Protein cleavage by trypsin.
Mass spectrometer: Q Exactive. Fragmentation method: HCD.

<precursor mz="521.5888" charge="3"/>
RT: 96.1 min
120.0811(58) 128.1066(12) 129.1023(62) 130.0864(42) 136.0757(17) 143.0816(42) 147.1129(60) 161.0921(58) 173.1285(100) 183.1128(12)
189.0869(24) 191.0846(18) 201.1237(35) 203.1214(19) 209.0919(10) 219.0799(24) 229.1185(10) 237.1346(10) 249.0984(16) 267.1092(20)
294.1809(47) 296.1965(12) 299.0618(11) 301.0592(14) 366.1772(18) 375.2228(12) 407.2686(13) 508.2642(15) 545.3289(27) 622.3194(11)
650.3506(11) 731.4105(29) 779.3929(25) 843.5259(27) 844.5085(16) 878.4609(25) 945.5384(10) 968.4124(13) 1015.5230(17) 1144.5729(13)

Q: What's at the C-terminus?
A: K, that is, lysine.

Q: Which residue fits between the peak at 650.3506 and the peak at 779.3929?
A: Measured gap 129.0423 versus residue mass 129.0426: a match to glutamate (E).

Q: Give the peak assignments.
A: y1 +K 147.1129, y2 +F 294.1809, y3 +L 407.2686, y5 +NE 650.3506, y6 +E 779.3929, y7 +V 878.4609, y8 +H 1015.5230, y8++ 508.2642, y9 +E 1144.5729, y10++ +V 622.3194, b2 +TS 189.0869, y1-H2O 129.1023, y1-NH3 130.0864, a2 161.0921, int(SM-CO) 191.0846, int(VE-CO) 201.1237, int(SM) 219.0799, int(VE) 229.1185, int(HV) 237.1346, int(EH-H2O) 249.0984, int(EH) 267.1092, int(VEH) 366.1772, imm F 120.0811

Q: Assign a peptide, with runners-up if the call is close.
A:
- TSMVEHVENELFK | almost certain

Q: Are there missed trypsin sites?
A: No missed sites.